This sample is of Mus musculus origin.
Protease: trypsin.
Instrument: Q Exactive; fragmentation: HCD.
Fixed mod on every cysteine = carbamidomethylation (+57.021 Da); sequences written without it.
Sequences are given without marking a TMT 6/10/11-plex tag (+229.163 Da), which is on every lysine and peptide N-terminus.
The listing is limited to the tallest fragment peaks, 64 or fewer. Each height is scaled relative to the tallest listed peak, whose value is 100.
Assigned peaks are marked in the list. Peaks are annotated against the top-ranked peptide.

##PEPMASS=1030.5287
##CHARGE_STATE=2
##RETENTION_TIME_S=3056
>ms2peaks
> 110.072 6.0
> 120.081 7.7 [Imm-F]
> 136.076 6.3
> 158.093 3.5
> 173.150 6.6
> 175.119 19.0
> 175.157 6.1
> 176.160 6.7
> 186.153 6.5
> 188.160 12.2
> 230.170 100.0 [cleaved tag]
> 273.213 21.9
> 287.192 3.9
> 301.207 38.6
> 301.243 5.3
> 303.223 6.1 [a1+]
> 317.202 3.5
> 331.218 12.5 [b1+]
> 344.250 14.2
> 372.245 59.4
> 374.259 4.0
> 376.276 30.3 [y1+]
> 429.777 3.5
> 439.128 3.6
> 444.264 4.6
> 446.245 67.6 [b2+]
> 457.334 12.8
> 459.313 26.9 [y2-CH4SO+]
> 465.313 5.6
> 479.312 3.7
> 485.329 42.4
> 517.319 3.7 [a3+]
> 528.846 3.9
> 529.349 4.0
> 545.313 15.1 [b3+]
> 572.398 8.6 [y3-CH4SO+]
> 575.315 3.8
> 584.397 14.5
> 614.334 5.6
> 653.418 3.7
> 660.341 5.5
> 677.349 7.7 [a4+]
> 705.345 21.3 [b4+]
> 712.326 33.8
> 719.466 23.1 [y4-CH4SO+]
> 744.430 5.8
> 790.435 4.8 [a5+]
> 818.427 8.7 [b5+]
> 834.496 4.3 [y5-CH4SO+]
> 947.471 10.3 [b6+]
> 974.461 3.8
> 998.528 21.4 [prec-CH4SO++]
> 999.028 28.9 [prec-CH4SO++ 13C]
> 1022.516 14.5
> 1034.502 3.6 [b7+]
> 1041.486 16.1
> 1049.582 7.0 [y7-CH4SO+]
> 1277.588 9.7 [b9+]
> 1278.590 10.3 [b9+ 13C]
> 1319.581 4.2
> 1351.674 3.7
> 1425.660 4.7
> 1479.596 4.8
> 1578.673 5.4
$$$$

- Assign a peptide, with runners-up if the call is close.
  1) TDVCLESQDFLM[Oxidation]K (high)

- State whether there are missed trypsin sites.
  No missed cleavages.

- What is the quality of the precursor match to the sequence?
  That is an error of +2.8 ppm, since the calculated m/z is 1030.5259.

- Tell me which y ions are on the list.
  y1.